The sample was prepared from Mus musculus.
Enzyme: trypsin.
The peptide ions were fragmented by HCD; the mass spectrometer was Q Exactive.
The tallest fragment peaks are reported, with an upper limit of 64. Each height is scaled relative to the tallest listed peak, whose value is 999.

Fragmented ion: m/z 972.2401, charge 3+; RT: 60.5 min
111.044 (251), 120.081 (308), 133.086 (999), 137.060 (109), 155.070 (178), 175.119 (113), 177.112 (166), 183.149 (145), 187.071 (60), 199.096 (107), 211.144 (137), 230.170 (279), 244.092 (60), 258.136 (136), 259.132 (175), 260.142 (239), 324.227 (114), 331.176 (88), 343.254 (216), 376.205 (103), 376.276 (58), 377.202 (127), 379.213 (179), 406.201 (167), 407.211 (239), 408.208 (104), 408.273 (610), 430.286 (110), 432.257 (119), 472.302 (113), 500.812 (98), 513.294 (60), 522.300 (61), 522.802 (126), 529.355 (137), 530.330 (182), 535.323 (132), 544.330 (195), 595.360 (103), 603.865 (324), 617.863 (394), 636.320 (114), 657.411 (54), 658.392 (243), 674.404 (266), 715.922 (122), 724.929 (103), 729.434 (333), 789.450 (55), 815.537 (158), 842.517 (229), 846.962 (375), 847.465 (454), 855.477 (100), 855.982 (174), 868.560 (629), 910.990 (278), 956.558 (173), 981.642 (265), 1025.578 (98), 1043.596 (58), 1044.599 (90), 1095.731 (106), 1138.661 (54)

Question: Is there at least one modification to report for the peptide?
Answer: Yes. To report: a TMT 6/10/11-plex tag on the N-terminus and a TMT 6/10/11-plex tag on K2.

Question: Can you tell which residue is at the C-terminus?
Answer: Arginine, R.

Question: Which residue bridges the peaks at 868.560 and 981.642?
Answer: Peak-to-peak difference 113.082; matches leucine or isoleucine (L/I), residue mass 113.084.

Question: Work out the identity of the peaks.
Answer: Imm-F (120.081), y1 (175.119), intact tag (230.170), internal ILP (324.227), b1 (343.254), b3 2+ (408.273), y4 (432.257), b4 2+ (472.302), b5 2+ (500.812), b6-H2O 2+ (535.323), b6 2+ (544.330), b7 2+ (617.863), b8 2+ (674.404), b9-H2O 2+ (715.922), b9 2+ (724.929), b10 2+ (789.450), b3 (815.537), b11 2+ (846.962), b11 2+ 13C (847.465), y8 (868.560), b12 2+ (910.990), y9 (981.642)

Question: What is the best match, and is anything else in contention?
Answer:
* [TMT6plex]-LK[TMT6plex]DQGSFLTEDQILPLLLGISR [0.99]

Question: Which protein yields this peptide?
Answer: Serine/threonine-protein kinase 16 (Stk16, O88697), residues 113 to 134.

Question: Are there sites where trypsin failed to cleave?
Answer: 1 (after K2).